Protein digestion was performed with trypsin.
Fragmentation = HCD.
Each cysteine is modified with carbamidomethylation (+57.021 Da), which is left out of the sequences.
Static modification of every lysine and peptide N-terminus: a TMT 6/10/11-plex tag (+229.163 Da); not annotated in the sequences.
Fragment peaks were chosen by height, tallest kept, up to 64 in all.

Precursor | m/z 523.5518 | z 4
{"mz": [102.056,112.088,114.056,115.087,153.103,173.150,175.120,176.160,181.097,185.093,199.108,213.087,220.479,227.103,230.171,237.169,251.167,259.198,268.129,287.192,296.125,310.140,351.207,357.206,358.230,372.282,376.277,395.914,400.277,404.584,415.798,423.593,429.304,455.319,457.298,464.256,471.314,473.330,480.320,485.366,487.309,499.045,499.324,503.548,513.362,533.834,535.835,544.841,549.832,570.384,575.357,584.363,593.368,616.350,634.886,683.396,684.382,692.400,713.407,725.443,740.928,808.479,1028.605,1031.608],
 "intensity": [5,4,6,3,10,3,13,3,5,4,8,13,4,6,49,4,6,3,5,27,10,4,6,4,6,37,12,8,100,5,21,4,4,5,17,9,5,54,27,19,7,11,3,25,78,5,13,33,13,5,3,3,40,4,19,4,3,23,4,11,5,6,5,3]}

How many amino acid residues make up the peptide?
Length: 12 residues.

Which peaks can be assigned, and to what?
* 376.28 = y1 +K
* 473.33 = y2 +P
* 237.17 = y2++
* 415.80 = y3++ +K
* 480.32 = y4++ +E
* 544.84 = y5++ +E
* 593.37 = y6++ +P
* 395.91 = y6+++
* 287.19 = b1 +G
* 400.28 = b2 +L
* 513.36 = b3 +I
* 725.44 = b5 +PD
* 455.32 = y2-H2O
* 471.31 = y4-H2O++
* 535.84 = y5-H2O++
* 584.36 = y6-H2O++
* 634.89 = y7-H3PO4++
* 692.40 = y8-H3PO4++
* 740.93 = y9-H3PO4++
* 808.48 = b6-H3PO4
* 259.20 = a1
* 372.28 = a2
* 485.37 = a3
* 185.09 = int(PD-CO)
* 199.11 = int(PE-CO)
* 213.09 = int(PD)
* 227.10 = int(PE)
* 487.31 = int(EK)
* 616.35 = int(EEK)
* 713.41 = int(PEEK)
* 102.06 = imm. E
* 230.17 = whole tag

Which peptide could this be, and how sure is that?
GLIPDT(ph)PEEKPK
Probability correct: 0.99